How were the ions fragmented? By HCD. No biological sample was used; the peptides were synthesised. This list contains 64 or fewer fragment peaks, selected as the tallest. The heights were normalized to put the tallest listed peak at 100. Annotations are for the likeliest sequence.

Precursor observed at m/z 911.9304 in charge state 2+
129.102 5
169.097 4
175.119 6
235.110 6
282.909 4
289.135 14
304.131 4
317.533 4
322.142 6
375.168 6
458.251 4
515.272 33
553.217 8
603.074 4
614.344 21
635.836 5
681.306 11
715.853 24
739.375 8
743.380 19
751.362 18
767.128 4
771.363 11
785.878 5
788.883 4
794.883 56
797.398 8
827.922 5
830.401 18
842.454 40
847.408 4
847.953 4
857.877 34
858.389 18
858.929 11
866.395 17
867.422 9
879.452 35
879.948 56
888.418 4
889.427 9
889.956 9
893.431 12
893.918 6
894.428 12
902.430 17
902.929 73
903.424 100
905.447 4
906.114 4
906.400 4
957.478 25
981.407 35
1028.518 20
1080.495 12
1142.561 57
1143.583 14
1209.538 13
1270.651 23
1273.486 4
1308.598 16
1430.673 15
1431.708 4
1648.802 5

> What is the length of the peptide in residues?
A total of 16 residues.

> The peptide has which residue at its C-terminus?
Arginine (R)

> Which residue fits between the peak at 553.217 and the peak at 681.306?
Taking the difference yields 128.089, in agreement with lysine (K), residue mass 128.095.

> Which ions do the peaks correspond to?
175.119 → y1
458.251 → y3
515.272 → y4
614.344 → y5
743.380 → y6
842.454 → y7
957.478 → y8
1028.518 → y9
1142.561 → y10
1270.651 → y11
635.836 → y11++
1430.673 → y12
715.853 → y12++
751.362 → y13++
794.883 → y14++
830.401 → y15++
235.110 → b2
322.142 → b3
553.217 → b5
681.306 → b6
866.395 → b8
981.407 → b9
1080.495 → b10
1209.538 → b11
1308.598 → b12
785.878 → y14-H2O++
304.131 → b3-H2O
375.168 → b4-H2O
902.929 → precursor-H2O++
903.424 → precursor-NH3++
289.135 → int(C(cam)K)

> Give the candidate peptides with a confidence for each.
1. YASAC(cam)KNADVEVGPWR - secure